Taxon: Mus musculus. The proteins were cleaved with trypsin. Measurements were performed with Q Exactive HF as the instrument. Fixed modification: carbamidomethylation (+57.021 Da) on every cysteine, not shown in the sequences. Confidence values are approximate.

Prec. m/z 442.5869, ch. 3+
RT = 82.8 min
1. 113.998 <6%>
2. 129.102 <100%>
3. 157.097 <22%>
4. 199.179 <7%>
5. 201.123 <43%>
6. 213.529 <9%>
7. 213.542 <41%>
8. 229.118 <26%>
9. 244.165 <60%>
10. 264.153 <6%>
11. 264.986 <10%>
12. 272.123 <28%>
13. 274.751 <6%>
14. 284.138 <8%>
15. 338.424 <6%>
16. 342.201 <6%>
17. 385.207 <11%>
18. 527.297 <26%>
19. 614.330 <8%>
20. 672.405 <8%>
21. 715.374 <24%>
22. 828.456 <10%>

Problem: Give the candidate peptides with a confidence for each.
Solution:
- GVDILLTSPWPK	99%

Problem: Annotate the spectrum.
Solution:
m/z 129.102: a2
m/z 157.097: b2
m/z 201.123: internal DI-CO
m/z 229.118: internal DI
m/z 244.165: y2
m/z 264.153: y4^2
m/z 272.123: b3
m/z 284.138: internal PW
m/z 342.201: internal DIL
m/z 385.207: b4
m/z 527.297: y4
m/z 614.330: y5
m/z 715.374: y6
m/z 828.456: y7

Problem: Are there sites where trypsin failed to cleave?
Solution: The peptide contains none.

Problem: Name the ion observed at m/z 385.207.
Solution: The ion b4 gives the peak at m/z 385.207; it corresponds to the first 4 residues (GVDI), charge 1+.

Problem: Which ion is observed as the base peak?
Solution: The peak at m/z 129.102 belongs to a2, i.e. the first 2 residues (GV), charge 1+, minus CO.